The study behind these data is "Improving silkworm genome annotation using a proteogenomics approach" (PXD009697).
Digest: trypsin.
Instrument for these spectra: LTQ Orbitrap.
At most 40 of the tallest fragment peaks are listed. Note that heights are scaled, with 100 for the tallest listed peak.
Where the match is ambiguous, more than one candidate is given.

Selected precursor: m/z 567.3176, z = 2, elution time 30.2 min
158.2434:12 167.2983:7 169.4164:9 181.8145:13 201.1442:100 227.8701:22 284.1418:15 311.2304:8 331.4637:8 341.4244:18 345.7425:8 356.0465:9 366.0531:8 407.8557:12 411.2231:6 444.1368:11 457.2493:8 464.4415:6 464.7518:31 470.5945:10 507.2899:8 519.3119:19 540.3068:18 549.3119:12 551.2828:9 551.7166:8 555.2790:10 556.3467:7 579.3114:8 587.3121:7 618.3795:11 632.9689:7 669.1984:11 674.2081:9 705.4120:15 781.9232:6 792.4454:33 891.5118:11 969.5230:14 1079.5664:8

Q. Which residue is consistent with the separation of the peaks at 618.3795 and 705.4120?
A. The separation is 87.0325, consistent with serine (S) at residue mass 87.0320.

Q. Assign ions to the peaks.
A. 411.22 [b4-H2O] | 519.31 [y5] | 618.38 [y6] | 705.41 [y7] | 792.45 [y8] | 891.51 [y9] | 969.52 [b10-H2O]

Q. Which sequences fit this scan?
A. ELVSSVTTAVK, probability 90%

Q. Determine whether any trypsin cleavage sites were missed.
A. The peptide contains none.